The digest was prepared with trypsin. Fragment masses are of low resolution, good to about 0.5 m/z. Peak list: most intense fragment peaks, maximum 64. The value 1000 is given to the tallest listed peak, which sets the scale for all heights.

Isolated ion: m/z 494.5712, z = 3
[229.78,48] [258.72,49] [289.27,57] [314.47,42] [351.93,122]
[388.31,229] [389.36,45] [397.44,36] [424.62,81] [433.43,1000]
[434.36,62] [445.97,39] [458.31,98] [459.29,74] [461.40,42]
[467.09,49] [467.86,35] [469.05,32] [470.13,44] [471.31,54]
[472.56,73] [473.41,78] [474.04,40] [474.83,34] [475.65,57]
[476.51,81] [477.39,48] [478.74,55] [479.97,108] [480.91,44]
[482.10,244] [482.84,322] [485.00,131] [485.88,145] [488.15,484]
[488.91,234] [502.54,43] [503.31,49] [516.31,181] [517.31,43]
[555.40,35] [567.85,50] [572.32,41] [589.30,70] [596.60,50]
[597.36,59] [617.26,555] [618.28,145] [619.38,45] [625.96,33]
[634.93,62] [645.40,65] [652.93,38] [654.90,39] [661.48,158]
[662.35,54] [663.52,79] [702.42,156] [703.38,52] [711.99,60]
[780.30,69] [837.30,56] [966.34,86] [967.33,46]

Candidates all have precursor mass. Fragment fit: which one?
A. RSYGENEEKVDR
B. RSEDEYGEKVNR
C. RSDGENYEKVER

The answer is B. Matches among the b and y ions: 8 for A, 17 for B and 5 for C.

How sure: confident
What each peak is:
- y6²⁺, 351.93
- y3, 388.31
- y3 isotope, 389.36
- y7²⁺, 433.43
- b4, 488.15
- y4, 516.31
- y4 isotope, 517.31
- y9²⁺, 555.40
- b10²⁺, 597.36
- b5, 617.26
- b5 isotope, 618.28
- y5, 645.40
- y6, 702.42
- y6 isotope, 703.38
- b6, 780.30
- b7, 837.30
- b8, 966.34
- b8 isotope, 967.33